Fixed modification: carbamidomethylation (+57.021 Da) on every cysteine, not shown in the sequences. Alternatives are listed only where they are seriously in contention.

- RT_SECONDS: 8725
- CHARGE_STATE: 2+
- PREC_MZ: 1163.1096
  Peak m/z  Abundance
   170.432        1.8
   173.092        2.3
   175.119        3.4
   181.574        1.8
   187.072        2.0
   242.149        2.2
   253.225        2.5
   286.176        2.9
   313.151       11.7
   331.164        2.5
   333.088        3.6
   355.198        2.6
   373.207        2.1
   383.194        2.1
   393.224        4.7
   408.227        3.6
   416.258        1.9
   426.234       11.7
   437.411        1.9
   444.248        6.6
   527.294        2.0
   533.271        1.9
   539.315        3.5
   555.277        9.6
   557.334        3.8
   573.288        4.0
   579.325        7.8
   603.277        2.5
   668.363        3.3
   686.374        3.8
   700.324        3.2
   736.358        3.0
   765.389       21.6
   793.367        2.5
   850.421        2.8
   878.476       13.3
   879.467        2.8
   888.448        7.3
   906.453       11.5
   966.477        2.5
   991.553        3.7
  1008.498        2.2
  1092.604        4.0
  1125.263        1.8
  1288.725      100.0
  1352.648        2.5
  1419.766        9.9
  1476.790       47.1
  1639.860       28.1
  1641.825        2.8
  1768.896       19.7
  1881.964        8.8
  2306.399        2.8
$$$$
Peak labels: y1+ +R 175.119, y3+ +FA 393.224, y5+ +SV 579.325, y7+ +GE 765.389, y8+ +I 878.476, y9+ +L 991.553, y10+ +T 1092.604, y12+ +PV 1288.725, y13+ +M 1419.766, y14+ +G 1476.790, y15+ +Y 1639.860, y16+ +E 1768.896, y17+ +L 1881.964, b2+ +TA 173.092, b3+ +I 286.176, b4+ +S 373.207, b5+ +A 444.248, b6+ +L 557.334, b7+ +E 686.374, b9+ +YG 906.453, b4-H2O+ 355.198, b5-H2O+ 426.234, b6-H2O+ 539.315, b7-H2O+ 668.363, b9-H2O+ 888.448, GE internal 187.072
Leading candidate: TAISALEYGMPVTLIGESVFAR, 0.99
Mods: none
Precursor error: -1.7 ppm
Matched intensity: 80%
Cleavages seen: 16 of 21
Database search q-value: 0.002
Cleavage: one end was not made by the enzyme

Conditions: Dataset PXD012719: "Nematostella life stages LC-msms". organism=Nematostella vectensis. Proteins were proteolysed with trypsin. Acquisition details: instrument Q Exactive, fragmentation HCD.